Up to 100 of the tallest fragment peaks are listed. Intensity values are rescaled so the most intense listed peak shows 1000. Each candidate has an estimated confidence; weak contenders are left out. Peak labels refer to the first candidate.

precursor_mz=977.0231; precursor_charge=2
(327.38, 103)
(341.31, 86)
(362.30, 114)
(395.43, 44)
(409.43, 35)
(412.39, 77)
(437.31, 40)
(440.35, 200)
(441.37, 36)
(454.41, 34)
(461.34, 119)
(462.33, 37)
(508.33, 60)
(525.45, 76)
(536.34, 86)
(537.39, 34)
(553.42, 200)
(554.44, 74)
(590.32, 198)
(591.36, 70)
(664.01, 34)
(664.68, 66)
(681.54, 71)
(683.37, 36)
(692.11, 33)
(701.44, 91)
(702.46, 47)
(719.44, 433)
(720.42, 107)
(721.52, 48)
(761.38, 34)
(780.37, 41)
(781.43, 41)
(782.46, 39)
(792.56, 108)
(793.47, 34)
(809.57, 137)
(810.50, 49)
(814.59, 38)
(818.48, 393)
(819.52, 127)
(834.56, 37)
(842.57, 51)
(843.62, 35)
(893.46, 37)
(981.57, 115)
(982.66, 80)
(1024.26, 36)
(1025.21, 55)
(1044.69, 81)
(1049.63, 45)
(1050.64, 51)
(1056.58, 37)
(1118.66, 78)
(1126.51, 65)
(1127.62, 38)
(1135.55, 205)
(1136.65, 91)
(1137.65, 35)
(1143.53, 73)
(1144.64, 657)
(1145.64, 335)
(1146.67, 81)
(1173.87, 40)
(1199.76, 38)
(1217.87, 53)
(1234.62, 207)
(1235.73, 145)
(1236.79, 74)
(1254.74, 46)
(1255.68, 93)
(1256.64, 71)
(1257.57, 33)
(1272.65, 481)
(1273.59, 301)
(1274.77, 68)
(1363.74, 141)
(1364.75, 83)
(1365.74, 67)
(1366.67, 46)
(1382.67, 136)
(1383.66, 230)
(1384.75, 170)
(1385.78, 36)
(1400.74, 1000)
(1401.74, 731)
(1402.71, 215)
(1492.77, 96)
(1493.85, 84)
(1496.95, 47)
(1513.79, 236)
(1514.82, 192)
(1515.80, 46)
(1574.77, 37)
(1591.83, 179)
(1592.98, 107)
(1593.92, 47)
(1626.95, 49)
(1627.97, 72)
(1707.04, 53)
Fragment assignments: y3 (362.30); y4 (461.34); y5 (590.32); y6 (719.44); y7 (818.48); y8 (981.57); y9 (1144.64); y10 (1272.65); y11 (1400.74); y12 (1513.79); y13 (1626.95); b3 (327.38); b4 (440.35); b5 (553.42); b6 (681.54); b7 (809.57); b9 (1135.55); b10 (1234.62); b11 (1363.74); b12 (1492.77); b13 (1591.83); y6-H2O (701.44); y9-H2O (1126.51); y10-H2O (1254.74); y10-NH3 (1255.68); y11-H2O (1382.67); y11-NH3 (1383.66); b5-NH3 (536.34); b7-NH3 (792.56); b9-NH3 (1118.66); b13-NH3 (1574.77); a4 (412.39); a5 (525.45); b4 isotope (441.37); y4 isotope (462.33); b5-NH3 isotope (537.39); b5 isotope (554.44); y5 isotope (591.36); y6 isotope (720.42); b7-NH3 isotope (793.47); b7 isotope (810.50); y7 isotope (819.52); y8 isotope (982.66); b9 isotope (1136.65); y9 isotope (1145.64); b10 isotope (1235.73); y10-NH3 isotope (1256.64); y10 isotope (1273.59); b11 isotope (1364.75); y11-NH3 isotope (1384.75); y11 isotope (1401.74); b12 isotope (1493.85); y12 isotope (1514.82); b13 isotope (1592.98)
Call: VLNLIQQYYVEEVNTK - secure
From protein: Peptidase S41 (B9G79_17455, A0A1Z3NCR2)
Position in protein: 48-63
Taxon: Bdellovibrio bacteriovorus
Order taken from the database: V1-N3, N14-K16

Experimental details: Digest: trypsin. Tandem mass spectra were obtained by CID. Fragments were measured at unit resolution, so match them within 0.5 m/z.